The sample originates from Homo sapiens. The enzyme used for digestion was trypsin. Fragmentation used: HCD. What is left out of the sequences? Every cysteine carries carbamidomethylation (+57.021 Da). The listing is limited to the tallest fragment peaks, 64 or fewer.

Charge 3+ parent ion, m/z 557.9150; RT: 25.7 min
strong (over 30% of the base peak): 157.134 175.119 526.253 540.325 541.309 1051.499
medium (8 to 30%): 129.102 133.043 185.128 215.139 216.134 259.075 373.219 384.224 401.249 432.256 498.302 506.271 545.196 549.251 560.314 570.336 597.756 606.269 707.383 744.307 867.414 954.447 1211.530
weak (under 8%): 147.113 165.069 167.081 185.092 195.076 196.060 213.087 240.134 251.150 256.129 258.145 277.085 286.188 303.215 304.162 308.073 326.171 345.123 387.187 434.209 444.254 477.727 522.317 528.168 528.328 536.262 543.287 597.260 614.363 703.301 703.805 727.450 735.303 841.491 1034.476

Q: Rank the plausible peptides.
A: {"ALEM[Oxidation]CPSCFQKER": "almost certain"}

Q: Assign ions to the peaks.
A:
immonium C(cam): 133.04
a2: 157.13
internal-PS-H2O: 167.08
y1: 175.12
internal-PS: 185.09
b2: 185.13
internal-KE-H2O: 240.13
internal-KE: 258.15
internal-EM[Oxidation]-H2O: 259.08
internal-EM[Oxidation]: 277.09
y2: 304.16
internal-M[Oxidation]C: 308.07
internal-CPS: 345.12
y3: 432.26
y6++: 434.21
y7++: 477.73
y8++: 526.25
y4-NH3: 543.29
y4: 560.31
y9-H2O++: 597.26
y9-NH3++: 597.76
y9++: 606.27
y5: 707.38
y11-H2O++: 735.30
y11++: 744.31
y6: 867.41
y7: 954.45
y8-NH3: 1034.48
y8: 1051.50
y9: 1211.53

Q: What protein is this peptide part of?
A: Tetratricopeptide repeat protein 1 (TTC1, Q99614), residues 142 to 154.

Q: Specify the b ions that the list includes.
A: b2.

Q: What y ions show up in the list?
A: y1, y2, y3, y4, y5, y6, y7, y8, y9 and y11.

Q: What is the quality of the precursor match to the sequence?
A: We calculate m/z 557.9144, so the error is +1.0 ppm.